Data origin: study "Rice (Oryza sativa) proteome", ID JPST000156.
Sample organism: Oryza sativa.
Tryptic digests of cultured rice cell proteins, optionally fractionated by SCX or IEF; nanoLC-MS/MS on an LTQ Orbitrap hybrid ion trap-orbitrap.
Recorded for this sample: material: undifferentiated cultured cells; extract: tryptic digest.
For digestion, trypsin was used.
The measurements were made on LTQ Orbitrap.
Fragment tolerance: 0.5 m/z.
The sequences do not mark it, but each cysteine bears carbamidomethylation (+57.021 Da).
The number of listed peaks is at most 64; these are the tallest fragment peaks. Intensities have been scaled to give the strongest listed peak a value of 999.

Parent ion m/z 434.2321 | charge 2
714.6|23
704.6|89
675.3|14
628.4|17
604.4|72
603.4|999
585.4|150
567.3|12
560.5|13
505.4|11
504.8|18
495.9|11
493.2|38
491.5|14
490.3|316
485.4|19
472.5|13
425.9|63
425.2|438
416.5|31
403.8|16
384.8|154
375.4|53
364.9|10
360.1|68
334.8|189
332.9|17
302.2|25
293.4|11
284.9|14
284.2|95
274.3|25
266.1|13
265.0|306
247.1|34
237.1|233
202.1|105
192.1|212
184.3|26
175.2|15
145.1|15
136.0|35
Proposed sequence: YTIDTVR
Confidence: confident
Modifications: none | Theoretical neutral mass: 866.4498 Da | Precursor mass error: -0.2 ppm | Matched intensity: 71% | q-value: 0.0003 | Neutral mass: 866.450 Da | Stretches of unproven order: V6-R7
Interpreted peaks: [(237.1, "a2+"), (247.1, "b2-H2O+"), (265.0, "b2+"), (274.3, "y2+"), (302.2, "y5++"), (360.1, "b3-H2O+"), (375.4, "y3+"), (425.2, "parent-H2O++"), (490.3, "y4+"), (491.5, "y4+ iso1"), (493.2, "b4+"), (585.4, "y5-H2O+"), (603.4, "y5+"), (604.4, "y5+ iso1"), (704.6, "y6+")]